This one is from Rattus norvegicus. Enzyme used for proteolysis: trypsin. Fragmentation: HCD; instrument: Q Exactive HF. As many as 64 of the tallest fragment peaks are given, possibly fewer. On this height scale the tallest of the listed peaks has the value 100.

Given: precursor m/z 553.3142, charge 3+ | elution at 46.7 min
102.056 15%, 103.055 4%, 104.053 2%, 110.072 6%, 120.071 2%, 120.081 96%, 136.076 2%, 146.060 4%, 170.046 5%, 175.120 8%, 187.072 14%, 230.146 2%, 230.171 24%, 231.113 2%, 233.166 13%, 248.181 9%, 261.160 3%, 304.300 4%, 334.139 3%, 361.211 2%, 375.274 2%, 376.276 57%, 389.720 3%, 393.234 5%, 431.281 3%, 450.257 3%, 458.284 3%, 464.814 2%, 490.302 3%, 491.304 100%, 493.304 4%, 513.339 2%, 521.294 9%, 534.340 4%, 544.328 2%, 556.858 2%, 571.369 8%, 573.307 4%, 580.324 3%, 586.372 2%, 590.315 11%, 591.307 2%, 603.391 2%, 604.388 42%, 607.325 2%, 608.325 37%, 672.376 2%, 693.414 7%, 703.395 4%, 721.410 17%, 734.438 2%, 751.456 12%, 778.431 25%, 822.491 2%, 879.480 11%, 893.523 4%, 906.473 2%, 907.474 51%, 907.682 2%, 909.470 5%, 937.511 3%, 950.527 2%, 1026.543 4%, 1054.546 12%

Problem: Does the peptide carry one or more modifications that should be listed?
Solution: Yes, as follows: a TMT 6/10/11-plex tag on the N-terminus and a TMT 6/10/11-plex tag on K11.

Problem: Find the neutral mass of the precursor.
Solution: Taking the proton mass 1.00728 off the m/z and then multiplying by 3 gives 1656.921 Da.

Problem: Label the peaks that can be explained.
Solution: {"y1": 376.276, "y2": 491.304, "y3": 604.388, "y4": 751.456, "b1": 393.234, "b2": 450.257, "b3": 521.294, "b4": 608.325, "b5": 721.410, "b6": 778.431, "b7": 907.474, "b8": 1054.546, "y3-H2O": 586.372, "b4-H2O": 590.315, "b5-H2O": 703.395, "a5": 693.414, "a7": 879.480, "a8": 1026.543, "internal-GE": 187.072, "internal-FI-CO": 233.166, "internal-FI": 261.160, "internal-GEF": 334.139, "imm(E)": 102.056, "imm(F)": 120.081, "imm(Y)": 136.076, "cleaved tag": 230.171}

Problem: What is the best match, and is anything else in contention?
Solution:
1. (+229.16)-YGASIGEFIDK(+229.16) [99%]

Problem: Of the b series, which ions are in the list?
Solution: b1, b2, b3, b4, b5, b6, b7 and b8.

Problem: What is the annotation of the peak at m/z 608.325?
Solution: m/z 608.325 corresponds to b4, i.e. the first 4 residues (YGAS), charge 1+.

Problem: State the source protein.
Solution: ATP synthase peripheral stalk subunit b, mitochondrial (Atp5pb, P19511), residues 116 to 126.

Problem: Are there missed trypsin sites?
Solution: Missed cleavages: none.